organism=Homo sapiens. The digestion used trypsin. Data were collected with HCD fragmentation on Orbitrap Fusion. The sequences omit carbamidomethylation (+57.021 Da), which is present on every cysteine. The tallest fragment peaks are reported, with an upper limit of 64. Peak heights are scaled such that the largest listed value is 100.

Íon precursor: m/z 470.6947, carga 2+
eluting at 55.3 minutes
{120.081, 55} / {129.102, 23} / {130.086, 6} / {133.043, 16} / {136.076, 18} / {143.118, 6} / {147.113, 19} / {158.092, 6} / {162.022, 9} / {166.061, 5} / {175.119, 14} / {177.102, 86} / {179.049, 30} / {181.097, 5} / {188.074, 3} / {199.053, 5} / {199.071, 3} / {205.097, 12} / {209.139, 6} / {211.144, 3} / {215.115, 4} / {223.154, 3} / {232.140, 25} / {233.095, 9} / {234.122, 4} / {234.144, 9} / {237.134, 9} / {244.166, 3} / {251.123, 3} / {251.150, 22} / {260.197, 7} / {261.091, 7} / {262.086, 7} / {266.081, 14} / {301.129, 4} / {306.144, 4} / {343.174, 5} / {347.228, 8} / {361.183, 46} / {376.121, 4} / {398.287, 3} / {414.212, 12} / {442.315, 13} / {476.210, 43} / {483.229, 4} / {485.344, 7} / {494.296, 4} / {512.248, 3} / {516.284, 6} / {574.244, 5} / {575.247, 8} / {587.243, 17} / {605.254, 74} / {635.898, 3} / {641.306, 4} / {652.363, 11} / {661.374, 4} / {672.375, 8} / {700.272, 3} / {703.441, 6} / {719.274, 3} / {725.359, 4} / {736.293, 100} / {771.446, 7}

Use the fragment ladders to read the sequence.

With m/z 470.6947 and charge 2+, the precursor has a neutral mass of 939.375 Da.

The y series goes from the C-terminus, and its starting value is water plus a proton (19.018):
y1 175.119: +156.101 = R
y2 232.140: +57.021 = G
y3 361.183: +129.043 = E
y4 476.210: +115.027 = D
y5 605.254: +129.044 = E
y6 736.293: +131.039 = M
Going from the last y ion to the whole peptide (MH+): 204.09 = a gap that may be F + G (this step gives no order)

Putting the steps together: (204.09 Da)MEDEGR. This is not a full sequence.

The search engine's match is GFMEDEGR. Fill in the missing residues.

204.09 = GF (calculated 204.090)
Total: 939.376 Da calculated, 939.375 Da from the precursor.

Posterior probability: 99%
Ions assigned:
y1+	175.119
y2+	232.140
y3+	361.183
y4+	476.210
y5+	605.254
y6+	736.293
b2+	205.097
y1-NH3+	158.092
y2-NH3+	215.115
y3-H2O+	343.174
y5-H2O+	587.243
a2+	177.102
int(ME-CO)	233.095
int(ME)	261.091
immonium F	120.081